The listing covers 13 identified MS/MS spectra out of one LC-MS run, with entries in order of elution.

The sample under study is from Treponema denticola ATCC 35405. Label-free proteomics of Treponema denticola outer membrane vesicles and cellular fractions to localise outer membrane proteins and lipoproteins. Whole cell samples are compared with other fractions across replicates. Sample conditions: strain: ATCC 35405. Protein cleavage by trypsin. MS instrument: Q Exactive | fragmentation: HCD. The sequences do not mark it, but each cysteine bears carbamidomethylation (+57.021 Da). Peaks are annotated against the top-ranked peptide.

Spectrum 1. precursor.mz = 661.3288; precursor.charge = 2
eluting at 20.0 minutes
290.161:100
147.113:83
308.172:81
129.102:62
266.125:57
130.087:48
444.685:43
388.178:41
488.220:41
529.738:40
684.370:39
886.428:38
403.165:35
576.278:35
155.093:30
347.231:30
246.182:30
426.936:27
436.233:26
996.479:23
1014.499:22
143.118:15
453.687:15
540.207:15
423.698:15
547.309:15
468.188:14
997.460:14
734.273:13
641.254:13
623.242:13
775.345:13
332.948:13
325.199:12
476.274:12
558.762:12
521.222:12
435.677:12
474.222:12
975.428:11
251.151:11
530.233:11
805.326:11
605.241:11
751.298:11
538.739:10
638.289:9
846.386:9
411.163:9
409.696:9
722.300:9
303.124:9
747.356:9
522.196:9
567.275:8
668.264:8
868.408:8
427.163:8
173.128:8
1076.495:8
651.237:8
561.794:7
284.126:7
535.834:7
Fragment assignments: y1 +K = 147.113 | y2 +V = 246.182 | y3 +T = 347.231 | y4 +E = 476.274 | y5 +A = 547.309 | y6 +H = 684.370 | y8 +SD = 886.428 | y9 +Q = 1014.499 | y10²⁺ +H = 576.278 | b3 +GLH = 308.172 | b4 +Q = 436.233 | b6 +SD = 638.289 | b7 +H = 775.345 | b7²⁺ = 388.178 | b8 +A = 846.386 | b8²⁺ = 423.698 | b9 +E = 975.428 | b9²⁺ = 488.220 | b10²⁺ +T = 538.739 | y1-H2O = 129.102 | y1-NH3 = 130.087 | y8-H2O = 868.408 | y9-H2O = 996.479 | y9-NH3 = 997.460 | y10-H2O²⁺ = 567.275 | b3-H2O = 290.161 | b10-H2O²⁺ = 529.738 | b10-NH3²⁺ = 530.233 | a2 = 143.118 | a7 = 747.356 | int LH = 251.151 | int HQ = 266.125 | int SDHA = 411.163 | int HQSD = 468.188
Best match: GLHQSDHAETVK
Conf.: firm, 99%
Elemental formula: C55H88N18O20 | Calculated monoisotopic mass: 1320.6422 Da | Precursor error: +0.6 ppm | Intensity explained: 71%

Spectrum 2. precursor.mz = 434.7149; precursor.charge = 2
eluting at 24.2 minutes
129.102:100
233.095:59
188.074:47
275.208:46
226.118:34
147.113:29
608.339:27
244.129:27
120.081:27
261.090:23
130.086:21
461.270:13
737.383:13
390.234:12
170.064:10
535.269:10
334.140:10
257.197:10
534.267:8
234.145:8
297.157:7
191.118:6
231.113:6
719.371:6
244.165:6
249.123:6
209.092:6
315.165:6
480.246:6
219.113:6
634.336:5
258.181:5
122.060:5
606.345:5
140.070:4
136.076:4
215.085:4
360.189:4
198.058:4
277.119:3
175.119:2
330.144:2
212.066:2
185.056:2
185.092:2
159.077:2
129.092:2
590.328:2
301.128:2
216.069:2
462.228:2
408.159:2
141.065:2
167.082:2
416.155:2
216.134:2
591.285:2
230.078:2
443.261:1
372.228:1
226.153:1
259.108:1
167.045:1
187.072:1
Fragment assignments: y1 +K = 147.113 | y2 +K = 275.208 | y3 +D = 390.234 | y4 +A = 461.270 | y5 +F = 608.339 | y6 +E = 737.383 | b2 +ME = 261.090 | b3 +F = 408.159 | y1-H2O = 129.102 | y1-NH3 = 130.086 | y2-H2O = 257.197 | y2-NH3 = 258.181 | y3-H2O = 372.228 | y4-H2O = 443.261 | y5-H2O = 590.328 | y6-H2O = 719.371 | y6-H2O²⁺ = 360.189 | a2 = 233.095 | int AD-CO = 159.077 | int AD = 187.072 | int FA-CO = 191.118 | int DK-CO = 216.134 | int FA = 219.113 | int DK = 244.129 | int EF-CO = 249.123 | int EF-H2O = 259.108 | int EF = 277.119 | int ADK = 315.165 | int FAD = 334.140 | imm(F) = 120.081
Best match: MEFADKK
Conf.: firm, 99%
Elemental formula: C38H61N9O12S | Calculated monoisotopic mass: 867.4160 Da | Precursor error: -0.9 ppm | Intensity explained: 69%

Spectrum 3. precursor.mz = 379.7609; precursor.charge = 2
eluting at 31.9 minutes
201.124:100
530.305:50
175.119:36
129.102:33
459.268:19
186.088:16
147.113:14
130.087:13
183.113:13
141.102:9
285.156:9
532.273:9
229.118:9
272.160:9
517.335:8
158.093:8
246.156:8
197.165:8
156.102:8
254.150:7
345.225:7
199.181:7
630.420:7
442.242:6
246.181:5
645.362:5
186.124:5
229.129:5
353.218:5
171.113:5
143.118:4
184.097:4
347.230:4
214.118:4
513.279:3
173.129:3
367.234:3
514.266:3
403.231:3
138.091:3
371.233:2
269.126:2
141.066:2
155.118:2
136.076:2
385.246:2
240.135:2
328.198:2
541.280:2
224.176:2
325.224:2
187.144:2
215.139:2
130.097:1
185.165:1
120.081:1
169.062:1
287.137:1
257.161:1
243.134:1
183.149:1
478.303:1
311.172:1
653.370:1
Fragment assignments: y1 +K = 147.113 | y2 +V = 246.181 | y3 +T = 347.230 | y5 +GL = 517.335 | y6 +I = 630.420 | y1-H2O = 129.102 | y1-NH3 = 130.087 | b2-H2O = 224.176
Best match: KIGLTVK
Conf.: good, 90%
Elemental formula: C35H67N9O9 | Calculated monoisotopic mass: 757.5062 Da | Precursor error: +1.4 ppm | Intensity explained: 17%

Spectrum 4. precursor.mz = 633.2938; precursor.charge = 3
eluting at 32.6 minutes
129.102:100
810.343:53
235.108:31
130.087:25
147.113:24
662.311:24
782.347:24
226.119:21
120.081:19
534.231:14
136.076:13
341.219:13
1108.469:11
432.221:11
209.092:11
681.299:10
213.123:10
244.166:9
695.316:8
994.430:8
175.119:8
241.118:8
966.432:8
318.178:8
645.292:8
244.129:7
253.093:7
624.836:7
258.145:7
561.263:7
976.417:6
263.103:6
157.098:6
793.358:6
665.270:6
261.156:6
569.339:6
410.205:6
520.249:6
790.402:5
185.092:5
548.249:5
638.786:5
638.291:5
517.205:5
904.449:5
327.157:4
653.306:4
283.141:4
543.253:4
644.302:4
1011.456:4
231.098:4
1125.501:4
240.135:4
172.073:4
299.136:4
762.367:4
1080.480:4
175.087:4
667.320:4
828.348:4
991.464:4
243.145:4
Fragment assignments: y1 +K = 147.113 | y2 +N = 261.156 | y3 +G = 318.178 | y4 +N = 432.221 | y5 +E = 561.263 | y6 +T = 662.311 | y7 +K = 790.402 | y8 +N = 904.449 | b2 +DF = 263.103 | b4 +DR = 534.231 | b5 +F = 681.299 | b6 +E = 810.343 | b8 +PS = 994.430 | b9 +N = 1108.469 | y1-H2O = 129.102 | y1-NH3 = 130.087 | y2-H2O = 243.145 | y2-NH3 = 244.129 | y5-H2O = 543.253 | y6-H2O = 644.302 | b4-NH3 = 517.205 | b8-H2O = 976.417 | b13-NH3²⁺ = 782.347 | a2 = 235.108 | a5 = 653.306 | a8 = 966.432 | a9 = 1080.480 | int PS-CO = 157.098 | int NG = 172.073 | int PS = 185.092 | int TE = 231.098 | int PSN = 299.136 | int DRFE = 548.249 | imm(F) = 120.081
Best match: DFDRFEPSNKTENGNK
Conf.: firm, 99%
Elemental formula: C80H120N24O30 | Calculated monoisotopic mass: 1896.8602 Da | Precursor error: -0.3 ppm | Intensity explained: 69%

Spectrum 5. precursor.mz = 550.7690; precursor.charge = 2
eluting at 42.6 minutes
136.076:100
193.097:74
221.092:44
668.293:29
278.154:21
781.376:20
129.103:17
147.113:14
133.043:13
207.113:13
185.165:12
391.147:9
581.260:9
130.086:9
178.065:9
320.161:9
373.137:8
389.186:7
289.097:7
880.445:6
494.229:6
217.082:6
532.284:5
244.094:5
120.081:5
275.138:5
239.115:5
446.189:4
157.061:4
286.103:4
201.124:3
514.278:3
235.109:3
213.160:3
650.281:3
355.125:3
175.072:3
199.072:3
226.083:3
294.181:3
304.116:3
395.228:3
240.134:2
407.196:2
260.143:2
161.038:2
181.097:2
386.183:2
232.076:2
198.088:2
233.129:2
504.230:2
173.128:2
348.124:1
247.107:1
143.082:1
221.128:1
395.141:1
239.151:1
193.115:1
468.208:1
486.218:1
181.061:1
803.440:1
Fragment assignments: y1 +K = 147.113 | y2 +M = 278.154 | y3 +E = 407.196 | y4 +S = 494.229 | y5 +S = 581.260 | y6 +S = 668.293 | y7 +I = 781.376 | y8 +V = 880.445 | b2 +GY = 221.092 | b3 +V = 320.161 | y1-H2O = 129.103 | y1-NH3 = 130.086 | y2-H2O = 260.143 | y3-H2O = 389.186 | y6-H2O = 650.281 | a2 = 193.097 | int SS-H2O = 157.061 | int IS-CO = 173.128 | int SS = 175.072 | int VI-CO = 185.165 | int SE-H2O = 199.072 | int IS = 201.124 | int VI = 213.160 | int SE = 217.082 | int SSE-H2O = 286.103 | int SSE = 304.116 | int SEM = 348.124 | int SSSE = 391.147 | imm(Y) = 136.076
Best match: GYVISSSEMK
Conf.: firm, 99%
Elemental formula: C47H77N11O17S | Calculated monoisotopic mass: 1099.5220 Da | Precursor error: +1.3 ppm | Intensity explained: 77%

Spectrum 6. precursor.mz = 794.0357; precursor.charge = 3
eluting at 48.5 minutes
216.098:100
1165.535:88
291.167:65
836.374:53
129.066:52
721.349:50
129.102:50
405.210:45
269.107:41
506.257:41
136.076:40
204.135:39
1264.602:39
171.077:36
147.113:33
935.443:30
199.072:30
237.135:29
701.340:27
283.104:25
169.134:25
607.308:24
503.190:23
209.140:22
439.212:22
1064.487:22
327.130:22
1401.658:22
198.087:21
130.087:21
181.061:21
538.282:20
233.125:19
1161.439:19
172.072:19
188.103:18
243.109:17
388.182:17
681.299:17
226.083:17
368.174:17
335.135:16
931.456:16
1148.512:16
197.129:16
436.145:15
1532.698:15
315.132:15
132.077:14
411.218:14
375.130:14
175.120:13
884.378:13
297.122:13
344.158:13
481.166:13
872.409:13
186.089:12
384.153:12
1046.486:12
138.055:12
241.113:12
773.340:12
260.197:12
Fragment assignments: y1 +K = 147.113 | y2 +G = 204.135 | y3 +S = 291.167 | y4 +N = 405.210 | y5 +T = 506.257 | y6 +T = 607.308 | y7 +N = 721.349 | y8 +D = 836.374 | y9 +V = 935.443 | y10 +E = 1064.487 | y11 +T = 1165.535 | y12 +V = 1264.602 | y13 +H = 1401.658 | y13²⁺ = 701.340 | y14 +M = 1532.698 | b2 +TN = 216.098 | b3 +Q = 344.158 | y1-H2O = 129.102 | y1-NH3 = 130.087 | y4-NH3 = 388.182 | y10-H2O = 1046.486 | y11-NH3 = 1148.512 | b2-H2O = 198.087 | b2-NH3 = 199.072 | b3-NH3 = 327.130 | b4-NH3 = 384.153 | a2 = 188.103 | int GN = 172.072 | int QG = 186.089 | int HV-CO = 209.140 | int HV = 237.135 | int MH-CO = 241.113 | int NQ = 243.109 | int MH = 269.107 | int GNY = 335.135 | int MHV = 368.174 | int GIMH = 439.212 | imm(Y) = 136.076
Best match: TNQGNYGIMHVTEVDNTTNSGK
Conf.: firm, 99%
Elemental formula: C97H154N30O38S | Calculated monoisotopic mass: 2379.0761 Da | Precursor error: +3.8 ppm | Intensity explained: 71%

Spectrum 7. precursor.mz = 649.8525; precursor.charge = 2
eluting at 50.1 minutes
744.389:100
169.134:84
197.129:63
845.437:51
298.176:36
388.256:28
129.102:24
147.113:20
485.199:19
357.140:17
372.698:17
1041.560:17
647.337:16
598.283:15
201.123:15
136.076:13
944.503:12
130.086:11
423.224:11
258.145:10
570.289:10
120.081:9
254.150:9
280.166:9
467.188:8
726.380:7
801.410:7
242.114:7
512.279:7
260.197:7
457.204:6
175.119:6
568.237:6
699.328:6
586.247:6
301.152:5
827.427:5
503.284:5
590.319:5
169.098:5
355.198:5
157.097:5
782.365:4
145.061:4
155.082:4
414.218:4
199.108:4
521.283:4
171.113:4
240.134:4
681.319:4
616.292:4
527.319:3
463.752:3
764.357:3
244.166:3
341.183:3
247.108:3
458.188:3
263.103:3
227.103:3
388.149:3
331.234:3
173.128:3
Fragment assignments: y1 +K = 147.113 | y2 +I = 260.197 | y3 +A = 331.234 | y4 +G = 388.256 | y5 +D = 503.284 | y6 +S = 590.319 | y7 +G = 647.337 | y8 +P = 744.389 | y8²⁺ = 372.698 | y9 +T = 845.437 | y9²⁺ = 423.224 | y10 +V = 944.503 | y11 +P = 1041.560 | y11²⁺ = 521.283 | b2 +SG = 145.061 | b3 +L = 258.145 | b4 +P = 355.198 | y1-H2O = 129.102 | y1-NH3 = 130.086 | y8-H2O = 726.380 | y9-H2O = 827.427 | y9-H2O²⁺ = 414.218 | y10-H2O²⁺ = 463.752 | y11-H2O²⁺ = 512.279 | b3-H2O = 240.134 | int PG = 155.082 | int PV-CO = 169.134 | int GL = 171.113 | int VT-CO = 173.128 | int PV = 197.129 | int TP = 199.108 | int VT = 201.123 | int PGS = 242.114 | int PVT-H2O = 280.166 | int PVT = 298.176 | int PGSD = 357.140 | int PGSDGA = 485.199
Best match: SGLPVTPGSDGAIK
Conf.: firm, 99%
Elemental formula: C56H95N15O20 | Calculated monoisotopic mass: 1297.6878 Da | Precursor error: +2.1 ppm | Intensity explained: 80%

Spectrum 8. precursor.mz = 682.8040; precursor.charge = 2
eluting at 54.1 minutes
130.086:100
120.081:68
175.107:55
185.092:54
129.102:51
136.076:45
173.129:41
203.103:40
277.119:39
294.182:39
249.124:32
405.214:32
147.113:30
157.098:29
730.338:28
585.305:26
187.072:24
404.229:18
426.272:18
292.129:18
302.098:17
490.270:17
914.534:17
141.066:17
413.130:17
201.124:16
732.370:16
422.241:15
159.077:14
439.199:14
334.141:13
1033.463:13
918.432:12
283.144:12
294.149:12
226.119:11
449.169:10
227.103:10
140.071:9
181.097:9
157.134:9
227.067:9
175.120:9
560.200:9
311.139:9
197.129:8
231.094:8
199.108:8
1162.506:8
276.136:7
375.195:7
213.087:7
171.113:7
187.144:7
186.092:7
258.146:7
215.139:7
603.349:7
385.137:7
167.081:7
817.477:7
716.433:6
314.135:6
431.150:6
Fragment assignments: y1 +K = 147.113 | y2 +F = 294.182 | y3 +Q = 422.241 | y4 +Y = 585.305 | y5 +F = 732.370 | y7 +GE = 918.432 | y8 +D = 1033.463 | y9 +E = 1162.506 | b2 +TT = 203.103 | y1-H2O = 129.102 | y1-NH3 = 130.086 | y3-H2O = 404.229 | y3-NH3 = 405.214 | b2-H2O = 185.092 | b3-H2O = 314.135 | a2 = 175.107 | int GE-CO = 159.077 | int GE = 187.072 | int EF-CO = 249.124 | int QF = 276.136 | int EF = 277.119 | int FY-CO = 283.144 | int YQ = 292.129 | int EDG = 302.098 | int FY = 311.139 | int GEF = 334.141 | int FYQ = 439.199 | int DGEF = 449.169 | imm(F) = 120.081 | imm(Y) = 136.076
Best match: TTEDGEFYQFK
Conf.: firm, 99%
Elemental formula: C62H85N13O22 | Calculated monoisotopic mass: 1363.5932 Da | Precursor error: +0.2 ppm | Intensity explained: 68%

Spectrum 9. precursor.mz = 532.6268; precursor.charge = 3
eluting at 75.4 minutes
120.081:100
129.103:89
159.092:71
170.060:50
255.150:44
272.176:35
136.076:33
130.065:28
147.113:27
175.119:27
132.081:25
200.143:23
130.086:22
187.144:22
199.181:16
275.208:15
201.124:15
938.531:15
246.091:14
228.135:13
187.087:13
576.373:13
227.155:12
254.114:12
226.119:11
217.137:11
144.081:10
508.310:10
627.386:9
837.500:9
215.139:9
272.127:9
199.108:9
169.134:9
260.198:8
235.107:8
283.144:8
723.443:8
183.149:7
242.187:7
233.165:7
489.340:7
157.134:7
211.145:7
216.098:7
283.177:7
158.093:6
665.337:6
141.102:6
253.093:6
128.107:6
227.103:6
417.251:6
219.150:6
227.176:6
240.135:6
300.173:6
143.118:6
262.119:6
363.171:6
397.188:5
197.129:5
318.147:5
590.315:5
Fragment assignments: y1 +K = 147.113 | y2 +K = 275.208 | y4 +TI = 489.340 | y5 +S = 576.373 | y6 +F = 723.443 | y8 +TN = 938.531 | b2 +WL = 300.173 | y1-H2O = 129.103 | y1-NH3 = 130.086 | a2 = 272.176 | int LGG = 228.135 | int GGM = 246.091 | imm(F) = 120.081 | imm(W) = 159.092
Best match: WLGGMLTNFSTIKK
Conf.: firm, 99%
Elemental formula: C74H118N18O19S | Calculated monoisotopic mass: 1594.8541 Da | Precursor error: +2.8 ppm | Intensity explained: 43%

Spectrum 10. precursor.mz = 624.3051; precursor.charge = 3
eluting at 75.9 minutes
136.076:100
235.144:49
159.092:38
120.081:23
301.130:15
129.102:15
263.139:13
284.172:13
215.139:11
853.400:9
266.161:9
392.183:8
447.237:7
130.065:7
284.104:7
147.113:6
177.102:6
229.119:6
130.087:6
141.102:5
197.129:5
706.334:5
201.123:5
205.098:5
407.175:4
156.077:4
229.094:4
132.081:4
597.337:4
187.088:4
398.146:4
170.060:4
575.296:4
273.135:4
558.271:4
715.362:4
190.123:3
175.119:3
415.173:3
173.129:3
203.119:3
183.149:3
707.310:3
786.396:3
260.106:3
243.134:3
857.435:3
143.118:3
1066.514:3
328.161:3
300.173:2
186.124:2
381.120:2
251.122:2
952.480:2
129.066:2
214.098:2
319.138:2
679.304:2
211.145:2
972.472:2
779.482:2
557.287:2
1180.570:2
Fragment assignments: y1 +K = 147.113 | y2 +H = 284.172 | y3 +Y = 447.237 | y4 +Q = 575.296 | y5 +M = 706.334 | y6 +F = 853.400 | y7 +V = 952.480 | y8 +N = 1066.514 | y9 +N = 1180.570 | b2 +YV = 263.139 | b3 +E = 392.183 | y1-H2O = 129.102 | y1-NH3 = 130.087 | y2-H2O = 266.161 | y4-H2O = 557.287 | y4-NH3 = 558.271 | a2 = 235.144 | int VE-CO = 201.123 | int EI-CO = 215.139 | int NN = 229.094 | int VE = 229.119 | int EI = 243.134 | int MQ = 260.106 | int WN-CO = 273.135 | int IW = 300.173 | int WN = 301.130 | int NNV = 328.161 | int FMQ = 407.175 | int WNN = 415.173 | imm(F) = 120.081 | imm(Y) = 136.076 | imm(W) = 159.092
Best match: YVEIWNNVFMQYHK
Conf.: firm, 99%
Elemental formula: C89H123N21O22S | Calculated monoisotopic mass: 1869.8872 Da | Precursor error: +3.3 ppm | Intensity explained: 78%

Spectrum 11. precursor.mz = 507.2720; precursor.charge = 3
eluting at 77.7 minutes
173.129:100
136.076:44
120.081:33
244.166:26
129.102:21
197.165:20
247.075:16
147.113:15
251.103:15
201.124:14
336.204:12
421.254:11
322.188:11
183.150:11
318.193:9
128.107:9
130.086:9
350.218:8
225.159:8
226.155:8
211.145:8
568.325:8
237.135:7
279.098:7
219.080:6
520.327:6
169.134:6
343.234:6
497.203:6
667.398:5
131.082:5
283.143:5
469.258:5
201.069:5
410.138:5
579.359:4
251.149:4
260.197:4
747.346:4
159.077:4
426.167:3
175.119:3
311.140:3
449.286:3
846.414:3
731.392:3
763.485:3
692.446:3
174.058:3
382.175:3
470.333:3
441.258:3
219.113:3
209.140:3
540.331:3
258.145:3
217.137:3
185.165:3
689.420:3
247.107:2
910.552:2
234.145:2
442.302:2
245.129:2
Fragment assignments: y1 +K = 147.113 | y2 +P = 244.166 | y3 +V = 343.234 | y4 +V = 442.302 | y5 +H = 579.359 | y6 +I = 692.446 | y7 +A = 763.485 | y8 +F = 910.552 | b2 +SL = 201.124 | y1-H2O = 129.102 | y1-NH3 = 130.086 | y2-H2O = 226.155 | a2 = 173.129 | int HV-CO = 209.140 | int MD-CO = 219.080 | int FA = 219.113 | int HV = 237.135 | int MD = 247.075 | int DY-CO = 251.103 | int IH = 251.149 | int DY = 279.098 | int YF-CO = 283.143 | int YF = 311.140 | int AIH = 322.188 | int HVV = 336.204 | int IHV = 350.218 | int YFA = 382.175 | int MDY = 410.138 | int AIHV = 421.254 | int DYF = 426.167 | int IHVV = 449.286 | int FAIH = 469.258 | int DYFA = 497.203 | imm(F) = 120.081 | imm(Y) = 136.076
Best match: SLMDYFAIHVVPK
Conf.: firm, 99%
Elemental formula: C72H110N16O18S | Calculated monoisotopic mass: 1518.7905 Da | Precursor error: +2.4 ppm | Intensity explained: 74%

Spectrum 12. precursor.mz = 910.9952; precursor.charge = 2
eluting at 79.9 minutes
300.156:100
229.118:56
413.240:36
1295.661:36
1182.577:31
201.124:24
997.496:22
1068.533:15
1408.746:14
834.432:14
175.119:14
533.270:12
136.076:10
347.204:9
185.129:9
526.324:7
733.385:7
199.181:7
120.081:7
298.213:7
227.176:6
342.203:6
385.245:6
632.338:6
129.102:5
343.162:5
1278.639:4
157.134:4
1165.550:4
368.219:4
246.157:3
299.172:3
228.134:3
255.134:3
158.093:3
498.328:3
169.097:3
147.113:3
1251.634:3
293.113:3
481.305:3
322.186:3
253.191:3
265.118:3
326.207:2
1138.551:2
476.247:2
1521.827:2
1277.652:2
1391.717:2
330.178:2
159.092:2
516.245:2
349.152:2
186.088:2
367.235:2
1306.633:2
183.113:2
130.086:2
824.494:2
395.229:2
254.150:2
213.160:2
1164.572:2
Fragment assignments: y1 +R = 175.119 | y2 +A = 246.157 | y3 +T = 347.204 | y4 +E = 476.247 | y5 +G = 533.270 | y6 +V = 632.338 | y7 +T = 733.385 | y8 +T = 834.432 | y9 +Y = 997.496 | y10 +A = 1068.533 | y11 +N = 1182.577 | y12 +L = 1295.661 | y13 +I = 1408.746 | y14 +L = 1521.827 | b2 +DL = 229.118 | b3 +A = 300.156 | b4 +L = 413.240 | b5 +I = 526.324 | b8 +LNA = 824.494 | y1-NH3 = 158.093 | y3-NH3 = 330.178 | y5-NH3 = 516.245 | y11-H2O = 1164.572 | y11-NH3 = 1165.550 | y12-H2O = 1277.652 | y12-NH3 = 1278.639 | y13-NH3 = 1391.717 | b4-H2O = 395.229 | a2 = 201.124 | a4 = 385.245 | a5 = 498.328 | int LA-CO = 157.134 | int LA = 185.129 | int NA = 186.088 | int LI-CO = 199.181 | int LI = 227.176 | int LN = 228.134 | int YT = 265.118 | int LAL = 298.213 | int LNA = 299.172 | int NAY = 349.152 | imm(Y) = 136.076
Best match: DLALILNAYTTVGETAR
Conf.: firm, 99%
Elemental formula: C80H133N21O27 | Calculated monoisotopic mass: 1819.9680 Da | Precursor error: +4.3 ppm | Intensity explained: 88%

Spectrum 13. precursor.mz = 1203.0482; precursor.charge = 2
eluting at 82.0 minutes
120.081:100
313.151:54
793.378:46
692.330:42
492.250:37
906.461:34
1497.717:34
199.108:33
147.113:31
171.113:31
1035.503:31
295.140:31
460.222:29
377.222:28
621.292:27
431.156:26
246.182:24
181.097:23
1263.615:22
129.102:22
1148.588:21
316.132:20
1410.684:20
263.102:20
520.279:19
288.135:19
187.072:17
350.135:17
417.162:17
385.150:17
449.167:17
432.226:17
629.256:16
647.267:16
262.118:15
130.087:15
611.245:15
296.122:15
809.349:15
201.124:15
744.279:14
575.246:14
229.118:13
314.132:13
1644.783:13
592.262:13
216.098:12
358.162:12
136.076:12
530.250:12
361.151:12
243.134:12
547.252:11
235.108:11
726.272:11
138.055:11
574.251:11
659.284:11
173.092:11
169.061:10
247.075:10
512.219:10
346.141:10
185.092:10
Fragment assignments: y1 +K = 147.113 | y2 +V = 246.182 | y3 +M = 377.222 | y4 +D = 492.250 | y5 +E = 621.292 | y6 +A = 692.330 | y7 +T = 793.378 | y8 +L = 906.461 | y9 +E = 1035.503 | y10 +I = 1148.588 | y11 +D = 1263.615 | y12 +F = 1410.684 | y13 +S = 1497.717 | y14 +F = 1644.783 | b2 +EG = 187.072 | b4 +FD = 449.167 | b6 +PT = 647.267 | y1-H2O = 129.102 | y1-NH3 = 130.087 | b2-H2O = 169.061 | b3-H2O = 316.132 | b4-H2O = 431.156 | b6-H2O = 629.256 | b7-NH3 = 744.279 | int PT-CO = 171.113 | int TA = 173.092 | int PT-H2O = 181.097 | int PT = 199.108 | int DI-CO = 201.124 | int TN = 216.098 | int DI = 229.118 | int FS = 235.108 | int IE = 243.134 | int DM = 247.075 | int NF = 262.118 | int FD = 263.102 | int PTN-H2O = 295.140 | int PTN = 313.151 | int DMV = 346.141 | int SFD = 350.135 | int DIE = 358.162 | int TAED = 417.162 | int PTNF = 460.222 | int PTNFS = 547.252 | imm(F) = 120.081
Best match: EGFDPTNFSFDIELTAEDMVK
Conf.: firm, 99%
Elemental formula: C107H157N23O38S | Calculated monoisotopic mass: 2404.0781 Da | Precursor error: +1.6 ppm | Intensity explained: 81%